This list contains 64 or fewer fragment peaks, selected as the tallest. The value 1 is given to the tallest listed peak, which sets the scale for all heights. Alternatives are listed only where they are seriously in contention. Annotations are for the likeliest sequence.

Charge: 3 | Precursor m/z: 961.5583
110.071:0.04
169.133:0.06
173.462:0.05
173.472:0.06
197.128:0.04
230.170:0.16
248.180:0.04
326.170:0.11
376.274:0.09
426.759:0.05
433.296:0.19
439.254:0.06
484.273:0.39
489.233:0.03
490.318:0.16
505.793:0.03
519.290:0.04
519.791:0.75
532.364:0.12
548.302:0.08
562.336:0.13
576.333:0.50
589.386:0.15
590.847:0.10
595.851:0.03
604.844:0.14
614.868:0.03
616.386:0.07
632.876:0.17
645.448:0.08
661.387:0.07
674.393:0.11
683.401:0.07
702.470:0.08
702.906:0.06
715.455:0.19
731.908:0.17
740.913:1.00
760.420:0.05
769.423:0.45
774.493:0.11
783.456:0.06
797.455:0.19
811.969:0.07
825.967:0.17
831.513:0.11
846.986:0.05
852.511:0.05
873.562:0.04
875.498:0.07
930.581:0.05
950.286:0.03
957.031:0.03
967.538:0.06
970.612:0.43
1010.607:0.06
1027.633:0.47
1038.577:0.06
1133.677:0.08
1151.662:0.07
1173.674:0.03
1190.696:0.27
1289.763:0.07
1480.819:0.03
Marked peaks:
y1 +K[TMT6plex] 376.274
y2 +G 433.296
y3 +V 532.364
y4 +I 645.448
y5 +E[Carbamidomethyl] 831.513
y6 +V 930.581
y7 +P 1027.633
y8 +Y 1190.696
y8^2 595.851
y9 +V 1289.763
b4 616.386
b5 +V 715.455
b6 +H 852.511
b6^2 426.759
b7 +D 967.538
b7^2 484.273
b8 +A 1038.577
b8^2 519.791
b9 +I 1151.662
b9^2 576.333
b10^2 +L 632.876
b11^2 +T 683.401
b12 +D 1480.819
b12^2 740.913
b13^2 +L 797.455
b14^2 +V 846.986
y7-NH3 1010.607
y8-NH3 1173.674
b11-H2O^2 674.393
b12-H2O^2 731.908
int. PV-CO 169.133
int. PV 197.128
H immonium 110.071
cleaved tag 230.170
ID: [TMT6plex]-TLTAVHDAILTDLVYPVE[Carbamidomethyl]IVGK[TMT6plex], 70%
Measured neutral mass: 2881.653 Da

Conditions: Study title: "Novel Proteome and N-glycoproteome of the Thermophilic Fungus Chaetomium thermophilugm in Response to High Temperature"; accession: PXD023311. Species sampled: Thermochaetoides thermophila. Conditions of this sample: strain: CGMCC 3.17990; material: mycelium; medium: CCM medium; time: 3 days growth; temperature: 30, 50 and 55 °C mixed in one TMT set; fraction: 10. Protease for the digest: trypsin. The fragmentation method was HCD, and the measurements were made on Q Exactive Plus.